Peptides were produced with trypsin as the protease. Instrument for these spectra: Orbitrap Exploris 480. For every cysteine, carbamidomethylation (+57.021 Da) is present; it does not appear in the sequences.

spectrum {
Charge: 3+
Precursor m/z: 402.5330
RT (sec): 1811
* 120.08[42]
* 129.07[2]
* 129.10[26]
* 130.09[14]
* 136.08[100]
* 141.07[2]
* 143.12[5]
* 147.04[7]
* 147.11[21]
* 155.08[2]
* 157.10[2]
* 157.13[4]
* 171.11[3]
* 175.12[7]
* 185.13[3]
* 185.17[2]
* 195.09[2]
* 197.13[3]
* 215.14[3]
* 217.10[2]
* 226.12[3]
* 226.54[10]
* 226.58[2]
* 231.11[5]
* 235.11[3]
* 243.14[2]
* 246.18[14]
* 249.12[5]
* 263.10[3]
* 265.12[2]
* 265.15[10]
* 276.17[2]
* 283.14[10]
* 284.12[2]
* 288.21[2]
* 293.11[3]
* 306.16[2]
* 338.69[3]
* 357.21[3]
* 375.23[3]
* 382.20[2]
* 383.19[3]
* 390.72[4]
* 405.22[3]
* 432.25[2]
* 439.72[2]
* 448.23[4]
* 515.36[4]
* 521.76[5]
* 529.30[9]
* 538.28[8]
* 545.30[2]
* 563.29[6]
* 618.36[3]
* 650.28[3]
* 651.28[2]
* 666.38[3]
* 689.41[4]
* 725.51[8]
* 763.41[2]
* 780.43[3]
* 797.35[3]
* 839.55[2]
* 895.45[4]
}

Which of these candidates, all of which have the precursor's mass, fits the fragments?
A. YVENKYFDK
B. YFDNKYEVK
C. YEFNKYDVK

B
Matched b and y fragment ions: 2 for A, 10 for B and 4 for C.

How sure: 0.99
Fragment annotation: Imm-Y (136.08), Imm-F (120.08), y1-H2O (129.10), y1 (147.11), y1-NH3 (130.09), y2 (246.18), a2 (283.14), y4 (538.28), y8++ (521.76), y7++ (448.23), y7 (895.45), y6++ (390.72), internal FD-CO (235.11), internal YE (293.11), y3-H2O (357.21), internal FD (263.10), y3 (375.23), y5 (666.38), y6 (780.43), b5-H2O (650.28), y6-NH3++ (382.20), internal NK (243.14), y7-NH3++ (439.72), internal YE-CO (265.12), y6-NH3 (763.41), b5-NH3 (651.28)